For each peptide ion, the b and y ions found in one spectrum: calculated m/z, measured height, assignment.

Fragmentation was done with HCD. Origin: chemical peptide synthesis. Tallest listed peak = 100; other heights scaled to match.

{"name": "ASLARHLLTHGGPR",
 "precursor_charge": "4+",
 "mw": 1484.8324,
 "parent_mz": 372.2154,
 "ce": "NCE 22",
 "mz": [136.589,159.076,175.119,193.611,262.140,272.172,284.168,312.664,318.682,329.193,329.854,367.549,369.206,375.224,381.888,386.215,386.556,405.563,405.567,425.748,431.767,443.262,472.272,482.290,494.278,499.299,523.274,550.820,572.328,607.841,607.847,624.321,636.358,737.405],
 "h": [1,7,1,1,8,1,1,6,2,2,1,3,4,1,2,13,1,23,23,4,1,71,100,1,1,1,5,1,1,3,3,6,1,1],
 "ann": ["y2^2","b2","y1","y4^2","y5^2","y2","y8^3","y6^2","b6^2","y3","y9^3","b10^3","y7^2","b7^2","y10^3","y4","b11^3","b12^3","y11^3","y8^2","b8^2","y12^3","y13^3","b9^2","y9^2","b5","y5","b10^2","y10^2","b12^2","y11^2","y6","b6","y7"]}

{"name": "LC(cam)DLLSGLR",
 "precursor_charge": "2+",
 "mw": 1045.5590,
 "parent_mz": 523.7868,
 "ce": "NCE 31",
 "mz": [175.119,274.122,345.224,389.149,432.257,467.245,502.233,545.341,658.425,773.452,933.482],
 "h": [9,29,10,37,39,20,8,38,25,100,35],
 "ann": ["y1","b2","y3","b3","y4","y8^2","b4","y5","y6","y7","y8"]}

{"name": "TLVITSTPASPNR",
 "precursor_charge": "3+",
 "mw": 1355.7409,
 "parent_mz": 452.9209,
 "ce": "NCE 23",
 "mz": [175.119,215.139,314.207,321.172,386.215,415.212,473.247,522.278,571.812,641.337,930.464],
 "h": [6,90,36,33,8,100,23,8,18,48,14],
 "ann": ["y1","b2","b3","y6^2","y3","y8^2","y4","y10^2","y11^2","y6","y9"]}

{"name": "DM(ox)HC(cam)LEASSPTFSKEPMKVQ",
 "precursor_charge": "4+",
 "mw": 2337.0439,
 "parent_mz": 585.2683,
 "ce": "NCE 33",
 "mz": [147.076,246.145,263.070,280.583,301.670,337.125,374.240,400.129,401.647,430.239,431.229,437.165,460.239,473.755,480.681,505.280,560.159,597.813,602.333,646.339,673.243,689.855,731.376,733.371,768.890,802.286,833.411,859.471,873.323,946.503,1093.571,1194.619],
 "h": [100,33,4,4,27,6,19,12,17,4,32,9,4,5,2,6,32,19,54,65,25,19,11,20,14,21,4,5,9,11,7,2],
 "ann": ["y1","y2","b2","b4^2","y5^2","b5^2","y3","b3","b6^2","y7^2","y11^3","b7^2","y12^3","y8^2","b8^2","y4","b4","y10^2","y5","y11^2","b5","y12^2","y6","y13^2","y14^2","b6","y15^2","y7","b7","y8","y9","y10"]}